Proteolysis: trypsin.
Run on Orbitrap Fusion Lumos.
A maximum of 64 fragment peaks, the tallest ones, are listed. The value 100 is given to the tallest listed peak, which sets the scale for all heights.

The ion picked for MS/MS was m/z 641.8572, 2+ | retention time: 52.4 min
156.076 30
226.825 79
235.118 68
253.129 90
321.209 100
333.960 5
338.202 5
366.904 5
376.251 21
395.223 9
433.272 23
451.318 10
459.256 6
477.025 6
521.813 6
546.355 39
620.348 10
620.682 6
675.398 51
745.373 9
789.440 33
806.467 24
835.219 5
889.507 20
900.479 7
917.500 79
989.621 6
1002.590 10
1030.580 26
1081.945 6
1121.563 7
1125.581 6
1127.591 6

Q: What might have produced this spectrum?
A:
- (+304.21)-AGLENQLPH (99%)

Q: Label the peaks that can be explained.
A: y1 156.076 | y2-H2O 235.118 | y2 253.129 | b1 376.251 | b2 433.272 | b3 546.355 | b4 675.398 | b5 789.440 | a6 889.507 | b6-NH3 900.479 | b6 917.500 | a7 1002.590 | b7 1030.580

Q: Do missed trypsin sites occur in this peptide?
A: There are none.

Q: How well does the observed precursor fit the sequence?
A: The error is -0.3 ppm, given a calculated m/z of 641.8574.

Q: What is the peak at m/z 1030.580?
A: The peak at m/z 1030.580 comes from b7, that is, the first 7 residues (AGLENQL), charge 1+.